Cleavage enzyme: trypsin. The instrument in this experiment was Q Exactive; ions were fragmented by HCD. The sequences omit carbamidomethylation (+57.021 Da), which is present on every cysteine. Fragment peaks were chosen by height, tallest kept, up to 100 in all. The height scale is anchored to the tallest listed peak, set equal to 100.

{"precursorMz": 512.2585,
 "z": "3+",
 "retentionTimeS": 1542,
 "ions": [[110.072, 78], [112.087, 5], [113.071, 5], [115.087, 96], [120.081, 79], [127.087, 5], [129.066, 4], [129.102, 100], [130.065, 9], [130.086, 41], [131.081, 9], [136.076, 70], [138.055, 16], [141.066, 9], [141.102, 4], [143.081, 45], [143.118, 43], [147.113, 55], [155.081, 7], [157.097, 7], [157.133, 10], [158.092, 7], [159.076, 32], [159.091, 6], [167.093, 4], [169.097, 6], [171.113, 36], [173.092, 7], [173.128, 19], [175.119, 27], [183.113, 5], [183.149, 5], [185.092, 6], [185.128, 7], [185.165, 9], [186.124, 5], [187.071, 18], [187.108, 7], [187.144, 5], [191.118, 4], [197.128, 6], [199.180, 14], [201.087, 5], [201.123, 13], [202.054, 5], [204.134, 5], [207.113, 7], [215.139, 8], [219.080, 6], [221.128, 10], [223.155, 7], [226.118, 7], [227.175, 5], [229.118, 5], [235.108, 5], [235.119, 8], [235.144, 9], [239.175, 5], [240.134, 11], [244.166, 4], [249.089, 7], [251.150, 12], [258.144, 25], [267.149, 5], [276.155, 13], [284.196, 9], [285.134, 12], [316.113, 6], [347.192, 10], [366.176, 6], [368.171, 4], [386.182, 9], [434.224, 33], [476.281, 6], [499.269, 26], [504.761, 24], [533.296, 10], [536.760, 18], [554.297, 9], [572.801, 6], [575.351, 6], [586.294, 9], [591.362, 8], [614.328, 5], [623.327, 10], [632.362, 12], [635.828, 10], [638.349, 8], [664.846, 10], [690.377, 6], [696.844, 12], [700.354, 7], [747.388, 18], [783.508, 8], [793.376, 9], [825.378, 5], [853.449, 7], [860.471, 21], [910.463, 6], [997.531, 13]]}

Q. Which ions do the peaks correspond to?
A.
mz,ion
129.102,y1-H2O
115.087,a2
120.081,immonium F
110.072,immonium H
147.113,y1
143.081,b2
130.086,y1-NH3
434.224,y4
159.076,int. SA
499.269,y9++
258.144,y2-H2O
860.471,y8
747.388,y7
201.123,int. LD-CO
997.531,y9
276.155,y2
632.362,y6
251.150,int. HL
285.134,int. FH
696.844,y12++
533.296,y5
664.846,y12-CH4SO++
623.327,y11++
347.192,y3
141.066,int. SA-H2O
131.081,int. SA-CO
386.182,int. TFH
249.089,int. M(ox)T
173.092,int. AE-CO
223.155,int. HL-CO
187.108,int. VS
226.118,b3-CH4SO
219.080,int. AM(ox)
169.097,int. VS-H2O
572.801,y10++
366.176,int. HLD
201.087,int. AE
229.118,int. LD
614.328,y11-H2O++
267.149,y5++
368.171,int. TFH-H2O

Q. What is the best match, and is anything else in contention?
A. AAM(ox)TFHLDVVSAEK - 99%

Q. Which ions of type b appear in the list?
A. b2.

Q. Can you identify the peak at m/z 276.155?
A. Ion: y2. m/z: 276.155. Corresponds to the last 2 residues (EK), charge 1+.